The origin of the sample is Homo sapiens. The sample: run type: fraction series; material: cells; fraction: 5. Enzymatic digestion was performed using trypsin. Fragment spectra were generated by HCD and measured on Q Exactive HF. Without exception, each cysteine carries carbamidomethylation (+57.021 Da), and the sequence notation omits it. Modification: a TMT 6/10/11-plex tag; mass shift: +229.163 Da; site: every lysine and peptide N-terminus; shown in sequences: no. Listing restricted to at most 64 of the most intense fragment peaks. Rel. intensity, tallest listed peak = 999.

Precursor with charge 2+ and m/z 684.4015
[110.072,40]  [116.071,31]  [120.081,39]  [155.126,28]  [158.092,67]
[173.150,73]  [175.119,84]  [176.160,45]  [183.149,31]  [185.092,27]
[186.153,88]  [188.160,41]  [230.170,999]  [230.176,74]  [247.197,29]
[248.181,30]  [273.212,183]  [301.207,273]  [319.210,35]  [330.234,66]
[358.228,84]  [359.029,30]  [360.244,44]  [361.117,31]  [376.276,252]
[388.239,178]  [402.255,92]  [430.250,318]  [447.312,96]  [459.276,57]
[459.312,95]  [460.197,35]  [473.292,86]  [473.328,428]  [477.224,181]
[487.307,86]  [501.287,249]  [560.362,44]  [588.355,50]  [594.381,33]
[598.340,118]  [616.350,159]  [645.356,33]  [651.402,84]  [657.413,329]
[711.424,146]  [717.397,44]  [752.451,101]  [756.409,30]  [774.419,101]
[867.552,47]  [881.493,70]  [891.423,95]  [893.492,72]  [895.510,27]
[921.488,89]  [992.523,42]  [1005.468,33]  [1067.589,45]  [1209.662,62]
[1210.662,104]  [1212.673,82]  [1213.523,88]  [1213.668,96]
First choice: ASVETGFAK (99%)
Modified residues: only the fixed ones
Monoisotopic mass: 1366.7862 Da
Precursor error: +1.6 ppm
Matched intensity: 48%
Cleavages seen: 8 of 8
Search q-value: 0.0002
Source protein: Ferroptosis suppressor protein 1 (AIFM2, Q9BRQ8)
Residues: 55-63
Fragment ions:
[110.072,40][unassigned]  [116.071,31][unassigned]  [120.081,39][immonium F]  [155.126,28][unassigned]  [158.092,67][unassigned]
[173.150,73][unassigned]  [175.119,84][unassigned]  [176.160,45][unassigned]  [183.149,31][unassigned]  [185.092,27][unassigned]
[186.153,88][unassigned]  [188.160,41][unassigned]  [230.170,999][cleaved tag]  [230.176,74][unassigned]  [247.197,29][unassigned]
[248.181,30][unassigned]  [273.212,183][a1]  [301.207,273][b1]  [319.210,35][unassigned]  [330.234,66][unassigned]
[358.228,84][unassigned]  [359.029,30][unassigned]  [360.244,44][a2]  [361.117,31][unassigned]  [376.276,252][y1]
[388.239,178][b2]  [402.255,92][unassigned]  [430.250,318][unassigned]  [447.312,96][y2]  [459.276,57][unassigned]
[459.312,95][a3]  [460.197,35][unassigned]  [473.292,86][unassigned]  [473.328,428][unassigned]  [477.224,181][unassigned]
[487.307,86][b3]  [501.287,249][unassigned]  [560.362,44][unassigned]  [588.355,50][a4]  [594.381,33][y3]
[598.340,118][b4-H2O]  [616.350,159][b4]  [645.356,33][unassigned]  [651.402,84][y4]  [657.413,329][unassigned]
[711.424,146][unassigned]  [717.397,44][b5]  [752.451,101][y5]  [756.409,30][b6-H2O]  [774.419,101][b6]
[867.552,47][unassigned]  [881.493,70][y6]  [891.423,95][unassigned]  [893.492,72][a7]  [895.510,27][unassigned]
[921.488,89][b7]  [992.523,42][b8]  [1005.468,33][unassigned]  [1067.589,45][y8]  [1209.662,62][unassigned]
[1210.662,104][unassigned]  [1212.673,82][unassigned]  [1213.523,88][unassigned]  [1213.668,96][unassigned]
Likely interfering peptide: QTWMDNMGR, 2+, precursor 684.32. Ions: y1 175.12, b2 459.28, y4 477.22, b3 645.36, b5 891.42, b6 1005.47